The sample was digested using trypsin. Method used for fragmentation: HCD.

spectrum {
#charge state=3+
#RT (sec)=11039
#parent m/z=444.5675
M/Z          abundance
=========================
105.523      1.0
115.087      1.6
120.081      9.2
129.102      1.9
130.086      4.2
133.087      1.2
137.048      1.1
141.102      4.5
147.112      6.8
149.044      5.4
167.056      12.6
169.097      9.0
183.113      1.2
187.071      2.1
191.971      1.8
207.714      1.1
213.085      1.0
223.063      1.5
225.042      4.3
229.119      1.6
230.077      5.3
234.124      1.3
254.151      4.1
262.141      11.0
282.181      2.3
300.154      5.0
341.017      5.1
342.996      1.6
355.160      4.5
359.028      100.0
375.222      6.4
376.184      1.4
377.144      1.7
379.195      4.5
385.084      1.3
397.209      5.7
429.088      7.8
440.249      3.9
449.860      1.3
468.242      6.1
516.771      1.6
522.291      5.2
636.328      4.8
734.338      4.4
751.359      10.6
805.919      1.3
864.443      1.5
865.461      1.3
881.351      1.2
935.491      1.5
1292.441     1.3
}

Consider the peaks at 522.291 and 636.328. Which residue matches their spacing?
The step is 114.037; asparagine (N) has residue mass 114.043 and matches it.

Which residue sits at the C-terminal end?
Residue: lysine (K).

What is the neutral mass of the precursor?
Neutral mass = 3 × (m/z − 1.00728) = 1330.681 Da.

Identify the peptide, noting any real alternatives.
EGIPALDNFLDK - 99%

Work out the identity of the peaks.
Imm-F: 120.08
y1-H2O: 129.10
y1-NH3: 130.09
y1: 147.11
b2: 187.07
y2: 262.14
internal IPA: 282.18
b3: 300.15
y3: 375.22
y6²⁺: 376.18
internal DNF: 377.14
b4-H2O: 379.20
b4: 397.21
a5: 440.25
b5: 468.24
y9²⁺: 516.77
y4: 522.29
y5: 636.33
y6-NH3: 734.34
y6: 751.36
y7: 864.44

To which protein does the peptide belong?
Elongation factor 2 (EEF2, P13639), residues 846 to 857.

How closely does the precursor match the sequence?
Calc. m/z 444.5662, error +2.8 ppm.

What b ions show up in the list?
b2, b3, b4 and b5.

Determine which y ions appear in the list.
y1, y2, y3, y4, y5, y6, y7 and y9.